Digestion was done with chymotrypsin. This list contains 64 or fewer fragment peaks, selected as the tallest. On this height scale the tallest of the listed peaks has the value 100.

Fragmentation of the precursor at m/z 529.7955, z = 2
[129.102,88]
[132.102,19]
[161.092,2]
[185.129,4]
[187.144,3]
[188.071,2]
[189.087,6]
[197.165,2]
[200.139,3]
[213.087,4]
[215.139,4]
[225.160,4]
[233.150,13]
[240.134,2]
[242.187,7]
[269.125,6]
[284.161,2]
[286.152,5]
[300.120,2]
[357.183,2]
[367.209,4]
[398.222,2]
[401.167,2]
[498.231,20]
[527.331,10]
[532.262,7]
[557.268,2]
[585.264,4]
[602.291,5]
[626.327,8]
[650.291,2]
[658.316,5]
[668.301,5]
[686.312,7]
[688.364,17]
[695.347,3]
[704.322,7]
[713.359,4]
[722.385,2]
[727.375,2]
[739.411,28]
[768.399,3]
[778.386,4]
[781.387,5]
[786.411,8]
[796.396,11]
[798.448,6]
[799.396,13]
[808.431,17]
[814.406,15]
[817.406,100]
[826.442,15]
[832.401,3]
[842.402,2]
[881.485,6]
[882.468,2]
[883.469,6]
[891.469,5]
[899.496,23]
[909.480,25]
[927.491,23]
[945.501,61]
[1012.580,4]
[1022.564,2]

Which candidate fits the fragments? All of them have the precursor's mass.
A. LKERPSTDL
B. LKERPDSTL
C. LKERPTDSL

It's B: LKERPDSTL.

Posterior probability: 99%
Assignments:
132.10 y1
161.09 int ST-CO
189.09 int ST
213.09 int PD
215.14 y2-H2O
225.16 b2-NH3
233.15 y2
242.19 b2
286.15 int ER
300.12 int PDS
401.17 int PDST
498.23 int ERPD
527.33 b4
532.26 y5
688.36 y6
722.39 b6-NH3
739.41 b6
798.45 a7
799.40 y7-H2O
808.43 b7-H2O
817.41 y7
826.44 b7
899.50 a8
909.48 b8-H2O
927.49 b8
945.50 y8